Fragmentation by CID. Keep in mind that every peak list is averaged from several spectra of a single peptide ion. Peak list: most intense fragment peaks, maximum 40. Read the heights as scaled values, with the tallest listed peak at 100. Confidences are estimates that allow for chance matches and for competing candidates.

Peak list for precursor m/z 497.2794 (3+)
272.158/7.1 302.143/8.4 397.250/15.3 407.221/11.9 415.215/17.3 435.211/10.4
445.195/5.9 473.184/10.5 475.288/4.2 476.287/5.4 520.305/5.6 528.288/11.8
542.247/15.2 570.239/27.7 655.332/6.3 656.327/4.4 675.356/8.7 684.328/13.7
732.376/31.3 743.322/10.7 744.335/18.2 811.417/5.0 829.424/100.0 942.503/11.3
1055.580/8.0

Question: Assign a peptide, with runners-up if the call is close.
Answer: TLGYLLPGFMHIK
How sure: high
Other possibilities: none found

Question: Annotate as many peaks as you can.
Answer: 272.16 = b_3, 302.14 = internal PGF, 397.25 = y_3, 407.22 = a_4, 415.22 = y_7^2, 435.21 = b_4, 473.18 = internal GFMH, 528.29 = y_4, 570.24 = internal PGFMH, 675.36 = y_5, 732.38 = y_6, 829.42 = y_7, 942.50 = y_8, 1055.58 = y_9

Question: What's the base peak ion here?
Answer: The ion at m/z 829.424 is y_7, corresponding to the last 7 residues (PGFMHIK), charge 1+.